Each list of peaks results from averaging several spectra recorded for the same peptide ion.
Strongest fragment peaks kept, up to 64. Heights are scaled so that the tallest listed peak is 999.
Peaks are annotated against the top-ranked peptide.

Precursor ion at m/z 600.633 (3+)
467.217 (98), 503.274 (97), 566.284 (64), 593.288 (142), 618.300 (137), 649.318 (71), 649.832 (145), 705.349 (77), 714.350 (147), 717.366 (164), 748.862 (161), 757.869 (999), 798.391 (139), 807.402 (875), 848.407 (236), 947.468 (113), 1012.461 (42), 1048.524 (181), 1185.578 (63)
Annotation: 757.869 = y13++; 807.402 = y14++; 848.407 = y7; 1048.524 = y9; 717.366 = y6; 748.862 = y13-H2O++; 714.350 = y12++; 649.832 = y11++; 593.288 = y10++; 798.391 = y14-H2O++; 618.300 = y5; 947.468 = y8; 467.217 = internal SEIH; 503.274 = y4; 705.349 = y12-H2O++; 1185.578 = y10
Candidate: GEVSEIHTVMVDNIEK
Probability correct: 99%
Chemical formula: C76H126N20O28S | Calculated monoisotopic mass: 1798.8771 Da | Explained intensity: 96%

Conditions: The sample was sourced from Zea mays. The method of fragmentation was CID.